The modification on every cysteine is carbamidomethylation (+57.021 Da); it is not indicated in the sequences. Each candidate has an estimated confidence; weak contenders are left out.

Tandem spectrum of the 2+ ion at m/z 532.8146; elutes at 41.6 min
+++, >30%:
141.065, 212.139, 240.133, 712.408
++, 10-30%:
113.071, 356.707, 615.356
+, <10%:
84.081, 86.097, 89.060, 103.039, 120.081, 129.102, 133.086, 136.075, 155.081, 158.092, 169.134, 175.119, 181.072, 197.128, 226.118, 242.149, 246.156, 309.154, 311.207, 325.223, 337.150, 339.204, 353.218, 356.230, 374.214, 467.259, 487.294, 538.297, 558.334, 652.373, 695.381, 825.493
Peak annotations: 86.10 [L/I immonium], 113.07 [a1], 141.07 [b1], 155.08 [int PG], 158.09 [y1-NH3], 175.12 [y1], 212.14 [a2], 226.12 [int PGA], 240.13 [b2], 242.15 [int LQ], 246.16 [y2], 325.22 [a3], 339.20 [int LPGA], 353.22 [b3], 356.71 [y7++], 374.21 [y3], 467.26 [int PGALQ], 487.29 [y4], 538.30 [int PGALQA], 558.33 [y5], 615.36 [y6], 695.38 [y7-NH3], 712.41 [y7], 825.49 [y8]
Possible peptides:
  [Carbamyl]-PVLPGALQAR (99%)
Backbone bonds with an ion: 9 of 9
Protein's organism: Homo sapiens
Precursor neutral mass: 1063.615 Da
Order taken from the database: none

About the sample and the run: The analysed material came from Homo sapiens. Recorded for this sample: material: lung tissue; clinical group: lung squamous cell carcinoma tumor; method: label-free LC-MS/MS, Q Exactive, basic reversed-phase fractionation; fraction: bRPLC fraction 09. Method used for fragmentation: HCD.